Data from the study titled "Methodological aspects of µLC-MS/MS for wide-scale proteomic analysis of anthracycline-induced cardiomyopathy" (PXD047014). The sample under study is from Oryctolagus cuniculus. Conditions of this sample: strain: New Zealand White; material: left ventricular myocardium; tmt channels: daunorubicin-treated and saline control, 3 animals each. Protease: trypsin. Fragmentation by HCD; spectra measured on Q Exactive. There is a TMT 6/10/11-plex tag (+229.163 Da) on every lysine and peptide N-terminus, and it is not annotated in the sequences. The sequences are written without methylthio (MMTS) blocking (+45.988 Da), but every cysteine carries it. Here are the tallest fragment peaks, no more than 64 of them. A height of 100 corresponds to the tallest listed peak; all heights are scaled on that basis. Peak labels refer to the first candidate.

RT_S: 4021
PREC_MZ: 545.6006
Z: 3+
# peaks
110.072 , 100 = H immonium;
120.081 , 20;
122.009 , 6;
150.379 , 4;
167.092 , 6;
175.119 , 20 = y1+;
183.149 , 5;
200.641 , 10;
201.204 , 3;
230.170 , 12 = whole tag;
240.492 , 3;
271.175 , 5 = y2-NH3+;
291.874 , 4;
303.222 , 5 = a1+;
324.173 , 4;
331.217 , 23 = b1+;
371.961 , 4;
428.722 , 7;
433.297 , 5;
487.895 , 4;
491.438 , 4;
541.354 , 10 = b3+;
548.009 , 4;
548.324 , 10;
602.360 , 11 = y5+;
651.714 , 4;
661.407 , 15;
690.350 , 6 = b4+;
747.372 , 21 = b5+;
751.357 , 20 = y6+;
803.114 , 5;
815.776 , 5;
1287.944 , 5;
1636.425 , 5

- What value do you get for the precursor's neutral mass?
  1633.780 Da, which is the difference m/z − 1.00728 multiplied by 3.

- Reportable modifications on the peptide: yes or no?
  Nope.

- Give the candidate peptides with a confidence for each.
  TPLCGHCNSIIR
Probability correct: 0.99
Other contenders: none